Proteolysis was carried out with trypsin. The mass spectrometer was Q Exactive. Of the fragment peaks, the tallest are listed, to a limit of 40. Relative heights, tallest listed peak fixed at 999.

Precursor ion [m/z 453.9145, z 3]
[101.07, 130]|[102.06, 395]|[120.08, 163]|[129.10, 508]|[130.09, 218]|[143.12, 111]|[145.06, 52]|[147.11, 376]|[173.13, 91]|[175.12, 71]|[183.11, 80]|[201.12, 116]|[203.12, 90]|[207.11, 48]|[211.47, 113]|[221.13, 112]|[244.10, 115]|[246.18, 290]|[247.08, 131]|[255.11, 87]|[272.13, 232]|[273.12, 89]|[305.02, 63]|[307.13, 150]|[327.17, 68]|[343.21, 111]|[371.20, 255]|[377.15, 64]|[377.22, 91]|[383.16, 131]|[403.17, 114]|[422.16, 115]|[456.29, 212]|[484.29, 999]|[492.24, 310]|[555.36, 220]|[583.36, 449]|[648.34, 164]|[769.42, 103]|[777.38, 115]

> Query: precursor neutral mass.
(m/z − 1.00728) × 3 = 1358.722 Da.

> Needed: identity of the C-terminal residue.
Lysine, symbol K.

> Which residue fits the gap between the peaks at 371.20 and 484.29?
The gap amounts to 113.09; the matching residue is leucine or isoleucine (L/I) at residue mass 113.08.

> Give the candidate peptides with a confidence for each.
DRVLVEGVN(deam)MVK (high)

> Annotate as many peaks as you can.
102.06 imm E; 129.10 y1-H2O; 130.09 y1-NH3; 147.11 y1; 246.18 y2; 247.08 internal N(deam)M; 255.11 b2-NH3; 343.21 a3; 371.20 b3; 377.22 y3; 456.29 a4; 484.29 b4; 555.36 a5; 583.36 b5; 648.34 y6; 769.42 b7; 777.38 y7

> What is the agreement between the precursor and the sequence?
m/z (calc) = 453.9149; error = -0.8 ppm.

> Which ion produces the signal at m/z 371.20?
m/z 371.20, ion b3, the first 3 residues (DRV), charge 1+.

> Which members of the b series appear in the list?
b3, b4, b5 and b7.